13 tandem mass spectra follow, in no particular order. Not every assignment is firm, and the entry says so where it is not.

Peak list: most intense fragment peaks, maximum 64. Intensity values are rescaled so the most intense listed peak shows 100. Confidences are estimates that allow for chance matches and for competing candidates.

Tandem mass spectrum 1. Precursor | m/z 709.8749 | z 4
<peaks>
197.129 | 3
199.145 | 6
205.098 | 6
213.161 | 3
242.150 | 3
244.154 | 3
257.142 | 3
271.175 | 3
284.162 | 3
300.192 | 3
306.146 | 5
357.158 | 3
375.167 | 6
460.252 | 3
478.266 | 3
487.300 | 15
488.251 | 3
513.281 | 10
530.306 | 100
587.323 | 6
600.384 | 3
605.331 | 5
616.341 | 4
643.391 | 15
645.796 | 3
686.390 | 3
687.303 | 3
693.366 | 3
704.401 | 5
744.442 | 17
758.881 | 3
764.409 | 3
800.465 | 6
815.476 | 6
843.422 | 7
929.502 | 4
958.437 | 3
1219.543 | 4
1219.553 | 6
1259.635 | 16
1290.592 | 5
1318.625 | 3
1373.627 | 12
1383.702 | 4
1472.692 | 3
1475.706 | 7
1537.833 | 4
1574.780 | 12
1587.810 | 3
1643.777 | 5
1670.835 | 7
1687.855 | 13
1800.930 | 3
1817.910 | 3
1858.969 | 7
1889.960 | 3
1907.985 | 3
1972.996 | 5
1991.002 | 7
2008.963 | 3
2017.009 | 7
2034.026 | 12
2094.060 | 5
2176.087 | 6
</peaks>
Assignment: GFTSLVVVPVGHHSVEDFNATLPK[Carbamyl]SR
Reliability: uncertain
Ion assignments: int. VP at 197.129 | int. VV at 199.145 | b(2) at 205.098 | int. LV at 213.161 | y(4)-NH3++ at 257.142 | int. SLV at 300.192 | b(3) at 306.146 | b(4)-H2O at 375.167 | b(5)-H2O at 488.251 | y(4)-NH3 at 513.281 | y(4) at 530.306 | b(6)-H2O at 587.323 | b(6) at 605.331 | y(5) at 643.391 | b(7)-H2O at 686.390 | b(7) at 704.401 | y(6) at 744.442 | y(7) at 815.476 | b(18)-H2O at 1889.960 | b(18) at 1907.985 | y(18)-NH3 at 2017.009 | y(18) at 2034.026 | b(21)-H2O at 2176.087

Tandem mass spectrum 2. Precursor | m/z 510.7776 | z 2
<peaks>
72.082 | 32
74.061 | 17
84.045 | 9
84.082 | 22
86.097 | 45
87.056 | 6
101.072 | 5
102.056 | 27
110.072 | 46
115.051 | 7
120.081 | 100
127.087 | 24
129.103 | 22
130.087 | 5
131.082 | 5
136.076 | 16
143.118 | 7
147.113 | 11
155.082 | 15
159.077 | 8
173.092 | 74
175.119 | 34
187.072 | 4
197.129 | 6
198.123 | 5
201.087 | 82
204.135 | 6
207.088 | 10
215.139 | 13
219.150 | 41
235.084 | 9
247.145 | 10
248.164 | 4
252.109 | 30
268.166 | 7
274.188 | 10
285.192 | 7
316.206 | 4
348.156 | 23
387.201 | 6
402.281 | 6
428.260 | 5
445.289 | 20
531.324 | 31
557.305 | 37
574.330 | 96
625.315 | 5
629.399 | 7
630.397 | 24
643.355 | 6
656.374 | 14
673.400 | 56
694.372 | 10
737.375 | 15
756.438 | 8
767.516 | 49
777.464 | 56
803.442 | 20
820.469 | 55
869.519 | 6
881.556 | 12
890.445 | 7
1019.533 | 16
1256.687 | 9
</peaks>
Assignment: AEFVEK[Carbamyl]VR
Reliability: probable
Ion assignments: immonium V at 72.082 | immonium E-H2O at 84.045 | immonium E at 102.056 | immonium F at 120.081 | a(2) at 173.092 | y(1) at 175.119 | b(2) at 201.087 | int. FV-CO at 219.150 | int. FV at 247.145 | y(2) at 274.188 | b(3) at 348.156 | y(3)-NH3 at 428.260 | y(3) at 445.289 | y(4)-NH3 at 557.305 | y(4) at 574.330 | y(5)-NH3 at 656.374 | y(5) at 673.400 | y(6)-NH3 at 803.442 | y(6) at 820.469

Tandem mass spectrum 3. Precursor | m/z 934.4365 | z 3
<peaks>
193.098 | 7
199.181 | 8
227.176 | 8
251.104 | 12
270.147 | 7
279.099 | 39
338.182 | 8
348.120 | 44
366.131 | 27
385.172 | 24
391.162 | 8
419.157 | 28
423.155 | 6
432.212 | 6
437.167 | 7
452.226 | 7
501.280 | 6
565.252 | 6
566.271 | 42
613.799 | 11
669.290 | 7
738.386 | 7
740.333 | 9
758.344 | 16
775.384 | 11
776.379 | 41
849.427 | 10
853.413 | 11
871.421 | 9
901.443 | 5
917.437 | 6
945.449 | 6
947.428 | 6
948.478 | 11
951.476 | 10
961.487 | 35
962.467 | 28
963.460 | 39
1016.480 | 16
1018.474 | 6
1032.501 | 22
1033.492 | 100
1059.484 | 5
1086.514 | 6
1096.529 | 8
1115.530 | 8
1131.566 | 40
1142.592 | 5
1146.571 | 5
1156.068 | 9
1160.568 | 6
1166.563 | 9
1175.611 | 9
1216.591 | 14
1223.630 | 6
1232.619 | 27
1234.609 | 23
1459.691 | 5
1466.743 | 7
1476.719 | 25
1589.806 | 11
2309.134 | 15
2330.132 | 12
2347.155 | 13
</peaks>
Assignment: [Carbamidomethyl]-QEIESNLQYDAGDKGAYRHYMQK
Reliability: outside chance
Also possible: QE[Carbamidomethyl]IESNLQYDAGDKGAYRHYMQK (outside chance); QEIE[Carbamidomethyl]SNLQYDAGDKGAYRHYMQK (outside chance)
Ion assignments (best match): b(6)-H2O at 740.333 | b(6) at 758.344 | b(7)-H2O at 853.413 | b(7) at 871.421 | y(8) at 1096.529

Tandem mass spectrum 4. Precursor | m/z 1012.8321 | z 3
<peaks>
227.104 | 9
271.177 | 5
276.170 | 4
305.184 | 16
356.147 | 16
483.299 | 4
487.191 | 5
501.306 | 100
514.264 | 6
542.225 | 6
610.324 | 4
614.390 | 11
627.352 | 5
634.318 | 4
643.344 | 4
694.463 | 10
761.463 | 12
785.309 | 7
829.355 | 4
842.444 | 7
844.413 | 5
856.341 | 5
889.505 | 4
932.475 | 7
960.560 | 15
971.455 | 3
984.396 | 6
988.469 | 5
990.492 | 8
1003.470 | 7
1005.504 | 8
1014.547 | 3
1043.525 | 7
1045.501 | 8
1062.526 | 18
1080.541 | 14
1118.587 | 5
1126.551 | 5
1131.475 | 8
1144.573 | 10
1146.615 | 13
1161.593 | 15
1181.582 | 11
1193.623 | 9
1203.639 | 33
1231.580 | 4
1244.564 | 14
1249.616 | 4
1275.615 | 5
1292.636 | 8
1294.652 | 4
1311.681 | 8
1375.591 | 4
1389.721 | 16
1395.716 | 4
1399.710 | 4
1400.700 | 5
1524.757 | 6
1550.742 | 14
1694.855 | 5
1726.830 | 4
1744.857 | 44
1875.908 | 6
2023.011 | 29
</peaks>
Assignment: VK[Carbamyl]NELSQYGVMPEEWGGEAQFIPVSAK
Reliability: favoured
Also possible: [Carbamyl]-VKNELSQYGVMPEEWGGEAQFIPVSAK (outside chance)
Ion assignments (best match): int. PE at 227.104 | b(2) at 271.177 | y(3) at 305.184 | int. PEE at 356.147 | y(5)-H2O at 483.299 | int. MPEE at 487.191 | y(5) at 501.306 | b(4) at 514.264 | int. PEEW at 542.225 | b(5)-NH3 at 610.324 | y(6) at 614.390 | b(5) at 627.352 | y(7) at 761.463 | b(7) at 842.444 | y(8) at 889.505 | y(9) at 960.560 | b(8)-NH3 at 988.469 | b(8) at 1005.504 | b(9)-NH3 at 1045.501 | b(9) at 1062.526 | b(10)-NH3 at 1144.573 | y(11) at 1146.615 | b(10) at 1161.593 | y(12) at 1203.639 | b(11)-NH3 at 1275.615 | b(11) at 1292.636 | y(13) at 1389.721 | y(16)-H2O at 1726.830 | y(16) at 1744.857 | y(17) at 1875.908

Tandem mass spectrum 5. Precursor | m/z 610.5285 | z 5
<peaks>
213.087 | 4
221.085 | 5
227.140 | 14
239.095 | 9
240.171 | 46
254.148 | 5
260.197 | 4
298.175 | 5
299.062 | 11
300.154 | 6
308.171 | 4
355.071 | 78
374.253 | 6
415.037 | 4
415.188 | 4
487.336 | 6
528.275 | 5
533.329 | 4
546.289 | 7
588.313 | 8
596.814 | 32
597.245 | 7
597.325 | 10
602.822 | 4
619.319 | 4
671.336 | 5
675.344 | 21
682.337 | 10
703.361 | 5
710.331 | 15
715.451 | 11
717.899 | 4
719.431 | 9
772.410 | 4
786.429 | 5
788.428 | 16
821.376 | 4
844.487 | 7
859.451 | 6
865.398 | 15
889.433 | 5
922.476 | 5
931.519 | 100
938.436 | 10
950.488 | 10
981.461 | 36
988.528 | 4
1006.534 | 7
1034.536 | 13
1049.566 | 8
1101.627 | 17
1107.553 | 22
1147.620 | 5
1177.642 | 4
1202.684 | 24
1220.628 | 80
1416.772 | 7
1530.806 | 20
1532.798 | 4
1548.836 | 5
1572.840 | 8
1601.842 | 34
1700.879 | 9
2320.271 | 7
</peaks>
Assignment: not identified

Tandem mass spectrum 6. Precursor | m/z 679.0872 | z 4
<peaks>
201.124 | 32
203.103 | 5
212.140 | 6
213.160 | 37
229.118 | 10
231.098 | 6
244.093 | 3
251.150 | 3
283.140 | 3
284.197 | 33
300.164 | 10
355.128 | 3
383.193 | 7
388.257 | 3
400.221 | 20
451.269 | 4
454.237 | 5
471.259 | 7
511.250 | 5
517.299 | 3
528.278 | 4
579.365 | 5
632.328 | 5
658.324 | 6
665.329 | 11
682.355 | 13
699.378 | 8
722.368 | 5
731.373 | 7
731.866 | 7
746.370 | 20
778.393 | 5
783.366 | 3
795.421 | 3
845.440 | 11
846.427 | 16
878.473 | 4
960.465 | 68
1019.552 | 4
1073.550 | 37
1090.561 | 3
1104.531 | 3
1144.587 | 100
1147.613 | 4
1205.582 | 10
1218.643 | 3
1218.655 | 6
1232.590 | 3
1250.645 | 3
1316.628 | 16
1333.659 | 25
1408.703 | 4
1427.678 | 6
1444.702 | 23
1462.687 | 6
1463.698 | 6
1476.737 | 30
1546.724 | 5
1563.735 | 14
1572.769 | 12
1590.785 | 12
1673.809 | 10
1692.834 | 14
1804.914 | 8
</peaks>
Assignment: none found

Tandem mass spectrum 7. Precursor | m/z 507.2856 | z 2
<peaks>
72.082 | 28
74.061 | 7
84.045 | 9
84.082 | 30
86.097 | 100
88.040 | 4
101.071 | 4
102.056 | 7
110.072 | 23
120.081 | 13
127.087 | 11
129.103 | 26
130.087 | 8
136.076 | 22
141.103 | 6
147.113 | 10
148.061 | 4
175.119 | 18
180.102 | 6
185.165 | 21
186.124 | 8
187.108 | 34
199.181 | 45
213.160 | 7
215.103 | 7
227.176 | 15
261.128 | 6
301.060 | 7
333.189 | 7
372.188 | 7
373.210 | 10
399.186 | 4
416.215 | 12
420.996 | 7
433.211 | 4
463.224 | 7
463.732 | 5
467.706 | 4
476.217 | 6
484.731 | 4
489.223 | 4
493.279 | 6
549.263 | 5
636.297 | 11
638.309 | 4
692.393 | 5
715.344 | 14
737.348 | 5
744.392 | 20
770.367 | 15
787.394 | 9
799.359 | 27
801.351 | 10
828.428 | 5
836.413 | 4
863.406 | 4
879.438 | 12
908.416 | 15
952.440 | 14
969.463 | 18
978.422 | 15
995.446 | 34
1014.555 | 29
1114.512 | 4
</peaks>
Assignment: not identified

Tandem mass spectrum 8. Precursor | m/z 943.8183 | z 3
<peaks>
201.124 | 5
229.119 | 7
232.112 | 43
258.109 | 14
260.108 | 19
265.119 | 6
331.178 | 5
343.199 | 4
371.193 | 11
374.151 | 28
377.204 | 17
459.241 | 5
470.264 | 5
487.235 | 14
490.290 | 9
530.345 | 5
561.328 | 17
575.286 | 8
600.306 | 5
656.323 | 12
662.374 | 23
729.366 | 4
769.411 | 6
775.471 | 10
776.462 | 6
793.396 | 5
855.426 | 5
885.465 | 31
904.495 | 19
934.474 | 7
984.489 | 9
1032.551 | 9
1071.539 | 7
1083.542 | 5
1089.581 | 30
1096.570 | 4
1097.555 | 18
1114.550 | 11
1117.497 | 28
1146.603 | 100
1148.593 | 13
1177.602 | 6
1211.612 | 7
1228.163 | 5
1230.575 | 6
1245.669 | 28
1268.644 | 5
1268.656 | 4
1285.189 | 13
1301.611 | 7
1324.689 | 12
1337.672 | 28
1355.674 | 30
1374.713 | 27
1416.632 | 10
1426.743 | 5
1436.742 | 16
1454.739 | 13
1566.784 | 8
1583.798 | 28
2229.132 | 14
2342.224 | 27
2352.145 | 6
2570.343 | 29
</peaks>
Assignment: C[Carbamidomethyl]VNLLERPTQGSVEVGGQELTALTEK selected as M+1
Reliability: secure
Ion assignments: int. VE-CO at 201.124 | int. VE at 229.119 | a(2) at 232.112 | int. QE at 258.109 | b(2) at 260.108 | int. QEL at 371.193 | b(3) at 374.151 | y(3) at 377.204 | a(4) at 459.241 | int. NLLE at 470.264 | b(4) at 487.235 | y(4) at 490.290 | y(5) at 561.328 | y(6) at 662.374 | b(6) at 729.366 | y(7) at 775.471 | b(7) at 885.465 | y(8) at 904.495 | y(9) at 1032.551 | y(10) at 1089.581 | y(11) at 1146.603 | b(10) at 1211.612 | y(23)++ at 1228.163 | y(12) at 1245.669 | b(11) at 1268.644 | y(24)++ at 1285.189 | b(12)-H2O at 1337.672 | b(12) at 1355.674 | y(13) at 1374.713 | a(13) at 1426.743 | b(13)-H2O at 1436.742 | b(13) at 1454.739 | b(14)-NH3 at 1566.784 | b(14) at 1583.798 | y(21) at 2229.132 | y(22) at 2342.224

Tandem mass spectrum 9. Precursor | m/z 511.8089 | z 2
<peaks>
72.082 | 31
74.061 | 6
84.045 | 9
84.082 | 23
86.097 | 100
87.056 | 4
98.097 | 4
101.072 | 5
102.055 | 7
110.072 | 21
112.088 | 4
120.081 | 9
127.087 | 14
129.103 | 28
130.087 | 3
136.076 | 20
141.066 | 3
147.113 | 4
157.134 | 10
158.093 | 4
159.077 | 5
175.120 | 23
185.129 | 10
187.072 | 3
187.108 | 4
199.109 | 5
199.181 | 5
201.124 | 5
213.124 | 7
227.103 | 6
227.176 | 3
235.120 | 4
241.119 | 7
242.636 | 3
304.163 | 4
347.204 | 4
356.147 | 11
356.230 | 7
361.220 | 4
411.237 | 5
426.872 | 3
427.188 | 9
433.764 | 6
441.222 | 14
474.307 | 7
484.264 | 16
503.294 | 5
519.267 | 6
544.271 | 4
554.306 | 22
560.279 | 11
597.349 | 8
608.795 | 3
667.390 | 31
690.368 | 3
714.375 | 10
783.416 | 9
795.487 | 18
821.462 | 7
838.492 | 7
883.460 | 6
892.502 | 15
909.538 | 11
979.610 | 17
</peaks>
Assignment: IAK[Carbamyl]LLHER
Reliability: probable
Ion assignments: immonium E-H2O at 84.045 | immonium L/I at 86.097 | immonium E at 102.055 | immonium H at 110.072 | immonium R-NH3 at 112.088 | a(2) at 157.134 | y(1)-NH3 at 158.093 | y(1) at 175.120 | b(2) at 185.129 | int. LL-CO at 199.181 | int. LL at 227.176 | y(2) at 304.163 | b(3) at 356.230 | y(6)-NH3++ at 411.237 | y(3) at 441.222 | prec-NH3++ at 503.294 | y(4) at 554.306 | y(5) at 667.390 | y(6)-NH3 at 821.462 | y(6) at 838.492 | y(7)-NH3 at 892.502 | y(7) at 909.538

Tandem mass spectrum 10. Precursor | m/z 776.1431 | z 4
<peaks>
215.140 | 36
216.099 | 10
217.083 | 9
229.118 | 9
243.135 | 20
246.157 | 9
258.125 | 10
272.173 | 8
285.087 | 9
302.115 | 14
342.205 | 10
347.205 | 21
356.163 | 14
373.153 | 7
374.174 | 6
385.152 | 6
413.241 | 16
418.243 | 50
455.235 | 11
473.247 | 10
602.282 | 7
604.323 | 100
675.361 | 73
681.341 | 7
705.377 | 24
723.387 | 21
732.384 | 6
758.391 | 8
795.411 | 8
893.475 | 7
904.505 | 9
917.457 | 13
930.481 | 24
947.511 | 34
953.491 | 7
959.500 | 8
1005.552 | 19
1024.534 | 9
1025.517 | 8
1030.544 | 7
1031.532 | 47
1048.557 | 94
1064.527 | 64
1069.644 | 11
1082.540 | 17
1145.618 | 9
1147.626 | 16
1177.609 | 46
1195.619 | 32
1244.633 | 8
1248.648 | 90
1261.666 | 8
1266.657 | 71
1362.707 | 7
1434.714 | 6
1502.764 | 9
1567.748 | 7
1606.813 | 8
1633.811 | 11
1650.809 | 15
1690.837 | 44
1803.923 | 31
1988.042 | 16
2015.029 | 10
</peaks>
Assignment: ELMVIHPDFLAWDTATNVTK[Carbamyl]TAWATAR
Reliability: probable
Ion assignments: a(2) at 215.140 | int. TN at 216.099 | int. DT at 217.083 | b(2) at 243.135 | y(2) at 246.157 | int. AW at 258.125 | int. WD at 302.115 | y(3) at 347.205 | b(3)-H2O at 356.163 | int. AWD at 373.153 | b(3) at 374.174 | y(4) at 418.243 | b(4)-H2O at 455.235 | b(4) at 473.247 | y(5) at 604.323 | y(6) at 675.361 | b(6)-H2O at 705.377 | b(6) at 723.387 | y(7)-H2O at 758.391 | b(8)-H2O at 917.457 | y(8)-NH3 at 930.481 | y(8) at 947.511 | y(9)-H2O at 1030.544 | y(9)-NH3 at 1031.532 | y(9) at 1048.557 | b(9)-H2O at 1064.527 | b(9) at 1082.540 | y(10) at 1147.626 | b(10)-H2O at 1177.609 | b(10) at 1195.619 | y(11)-NH3 at 1244.633 | b(11)-H2O at 1248.648 | y(11) at 1261.666 | b(11) at 1266.657 | y(12) at 1362.707 | b(14)-H2O at 1650.809

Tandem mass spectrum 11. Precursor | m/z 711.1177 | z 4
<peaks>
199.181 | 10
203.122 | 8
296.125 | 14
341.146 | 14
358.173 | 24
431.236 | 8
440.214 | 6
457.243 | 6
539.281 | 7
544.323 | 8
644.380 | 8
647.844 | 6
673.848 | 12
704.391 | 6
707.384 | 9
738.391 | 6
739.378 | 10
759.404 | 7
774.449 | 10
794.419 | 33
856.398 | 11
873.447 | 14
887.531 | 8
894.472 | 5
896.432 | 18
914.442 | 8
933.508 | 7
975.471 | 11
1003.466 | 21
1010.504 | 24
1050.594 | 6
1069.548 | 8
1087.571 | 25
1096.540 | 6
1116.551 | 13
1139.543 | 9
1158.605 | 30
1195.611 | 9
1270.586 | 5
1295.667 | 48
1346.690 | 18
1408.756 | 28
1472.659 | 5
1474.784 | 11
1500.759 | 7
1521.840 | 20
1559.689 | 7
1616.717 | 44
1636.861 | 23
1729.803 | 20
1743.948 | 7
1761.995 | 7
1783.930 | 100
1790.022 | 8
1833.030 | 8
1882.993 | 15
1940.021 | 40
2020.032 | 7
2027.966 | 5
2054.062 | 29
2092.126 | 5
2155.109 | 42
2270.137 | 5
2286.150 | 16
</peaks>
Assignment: GEK[Carbamyl]VVMTNGVFDILHAGHVSYLANAR
Reliability: favoured
Also possible: [Carbamyl]-GEKVVMTNGVFDILHAGHVSYLANAR (outside chance)
Ion assignments (best match): b(3)-NH3 at 341.146 | b(3) at 358.173 | y(4) at 431.236 | b(4)-NH3 at 440.214 | b(4) at 457.243 | b(5)-NH3 at 539.281 | y(5) at 544.323 | y(6) at 707.384 | y(7) at 794.419 | y(10)-H2O at 1069.548 | y(10) at 1087.571 | y(11) at 1158.605 | y(12) at 1295.667 | y(13) at 1408.756 | y(14) at 1521.840 | y(15) at 1636.861 | y(16) at 1783.930 | y(17) at 1882.993 | y(18) at 1940.021 | y(19) at 2054.062 | y(20) at 2155.109 | y(21) at 2286.150

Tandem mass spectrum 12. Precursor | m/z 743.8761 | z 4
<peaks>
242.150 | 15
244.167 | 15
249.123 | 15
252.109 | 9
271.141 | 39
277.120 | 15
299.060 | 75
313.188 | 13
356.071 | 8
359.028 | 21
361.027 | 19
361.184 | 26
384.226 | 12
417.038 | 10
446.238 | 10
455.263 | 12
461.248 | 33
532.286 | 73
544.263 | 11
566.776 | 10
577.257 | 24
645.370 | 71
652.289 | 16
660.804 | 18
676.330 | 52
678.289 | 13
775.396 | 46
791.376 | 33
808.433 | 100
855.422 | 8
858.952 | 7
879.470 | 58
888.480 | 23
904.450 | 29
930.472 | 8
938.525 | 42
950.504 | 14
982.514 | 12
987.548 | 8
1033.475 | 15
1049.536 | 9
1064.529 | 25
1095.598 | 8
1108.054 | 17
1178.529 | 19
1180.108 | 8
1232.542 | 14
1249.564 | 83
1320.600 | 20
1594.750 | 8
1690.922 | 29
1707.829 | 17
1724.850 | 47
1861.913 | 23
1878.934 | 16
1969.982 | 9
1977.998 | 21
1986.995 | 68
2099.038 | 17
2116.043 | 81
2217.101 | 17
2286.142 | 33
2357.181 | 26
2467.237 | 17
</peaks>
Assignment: none found

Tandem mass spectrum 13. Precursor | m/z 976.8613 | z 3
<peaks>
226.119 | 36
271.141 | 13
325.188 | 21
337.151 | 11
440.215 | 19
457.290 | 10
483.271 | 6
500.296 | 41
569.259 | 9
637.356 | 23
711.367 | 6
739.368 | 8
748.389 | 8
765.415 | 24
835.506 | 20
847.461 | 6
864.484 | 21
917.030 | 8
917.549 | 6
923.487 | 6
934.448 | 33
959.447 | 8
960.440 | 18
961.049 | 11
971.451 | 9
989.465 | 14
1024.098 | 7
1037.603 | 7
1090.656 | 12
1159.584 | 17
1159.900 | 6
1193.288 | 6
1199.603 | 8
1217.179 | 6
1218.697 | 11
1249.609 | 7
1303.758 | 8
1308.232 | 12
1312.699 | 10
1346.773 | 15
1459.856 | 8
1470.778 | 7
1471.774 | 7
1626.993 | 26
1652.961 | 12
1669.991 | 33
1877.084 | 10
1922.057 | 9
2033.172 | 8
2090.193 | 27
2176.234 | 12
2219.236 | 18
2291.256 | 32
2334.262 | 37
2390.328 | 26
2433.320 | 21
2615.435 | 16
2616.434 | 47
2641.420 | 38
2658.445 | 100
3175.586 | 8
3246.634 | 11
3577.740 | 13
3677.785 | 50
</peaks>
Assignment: AAQPQVDEGLSYPLLQQLLVQHPGK[Carbamyl]R
Reliability: probable
Ion assignments: int. QP at 226.119 | b(3) at 271.141 | int. PQV at 325.188 | int. PQVD at 440.215 | y(4)-NH3 at 483.271 | y(4) at 500.296 | int. PQVDE at 569.259 | y(5) at 637.356 | y(6)-NH3 at 748.389 | y(6) at 765.415 | y(14)++ at 835.506 | y(7)-NH3 at 847.461 | y(7) at 864.484 | y(15)++ at 917.030 | y(9) at 1090.656 | y(21)++ at 1217.179 | y(11) at 1346.773 | y(12) at 1459.856 | y(14)-NH3 at 1652.961 | y(14) at 1669.991 | y(17) at 2033.172 | y(18) at 2090.193 | y(19) at 2219.236 | y(20) at 2334.262 | y(21) at 2433.320 | y(23)-NH3 at 2641.420 | y(23) at 2658.445

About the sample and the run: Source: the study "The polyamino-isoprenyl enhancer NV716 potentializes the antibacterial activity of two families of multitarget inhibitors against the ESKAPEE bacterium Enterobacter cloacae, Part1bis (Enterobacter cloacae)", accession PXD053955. The specimen is from Enterobacter cloacae. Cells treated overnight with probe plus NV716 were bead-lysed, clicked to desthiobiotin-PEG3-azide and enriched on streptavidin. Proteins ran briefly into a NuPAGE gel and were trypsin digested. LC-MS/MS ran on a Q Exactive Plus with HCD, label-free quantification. Proteins were subjected to digestion with trypsin. Measurements were performed with Q Exactive Plus as the instrument. Fragment peaks have been charge-reduced to 1+ wherever their charge could be determined.